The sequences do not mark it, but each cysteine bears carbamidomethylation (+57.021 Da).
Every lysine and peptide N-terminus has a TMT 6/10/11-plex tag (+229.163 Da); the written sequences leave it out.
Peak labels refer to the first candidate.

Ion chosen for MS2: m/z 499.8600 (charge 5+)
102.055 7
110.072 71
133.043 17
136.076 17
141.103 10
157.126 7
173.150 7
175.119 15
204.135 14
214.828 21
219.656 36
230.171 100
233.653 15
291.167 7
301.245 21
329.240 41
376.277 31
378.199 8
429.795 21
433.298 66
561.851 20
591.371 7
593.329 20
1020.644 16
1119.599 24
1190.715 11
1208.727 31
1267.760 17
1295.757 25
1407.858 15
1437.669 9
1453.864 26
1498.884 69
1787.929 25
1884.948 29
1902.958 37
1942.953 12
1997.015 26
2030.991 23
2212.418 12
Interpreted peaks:
imm(E) 102.055
imm(H) 110.072
imm(C(cam)) 133.043
imm(Y) 136.076
whole tag 230.171
b2^2+ 233.653
a1 301.245
b1 329.240
y1 376.277
y2 433.298
y3 593.329
b11 1787.929
b12-H2O 1884.948
b12 1902.958
y12 1942.953
Best match: VHSGERPYKCDDCGK (prob. 0.99)
PTMs: only the fixed ones; Elemental formula: C97[13C]12H174N27[15N]3O32S2; Calculated mass: 2494.2665 Da; Precursor mass error: -1.2 ppm; Cleavages seen: 7 of 14; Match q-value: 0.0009; Protein match: Zinc finger protein 768 (ZNF768, Q9H5H4); Location: 506-520; Order taken from the database: G4-D11

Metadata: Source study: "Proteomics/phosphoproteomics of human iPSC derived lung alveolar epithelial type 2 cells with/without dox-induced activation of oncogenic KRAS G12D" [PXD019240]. organism=Homo sapiens. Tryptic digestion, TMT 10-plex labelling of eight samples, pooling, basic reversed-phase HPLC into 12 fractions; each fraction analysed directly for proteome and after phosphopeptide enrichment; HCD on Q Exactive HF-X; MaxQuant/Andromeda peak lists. Recorded for this sample: strain: iPSC line with NKX2-1 GFP and SFTPC tdTomato reporters; material: iPSC-derived alveolar epithelial type 2 cells; genotype: doxycycline-inducible KRAS G12D in AAVS1; extract: whole proteome; tmt mix: doxycycline vs vehicle. The digestion used trypsin. The measurements were made on Q Exactive HF-X. Note that fragments of known charge are reported as if singly charged.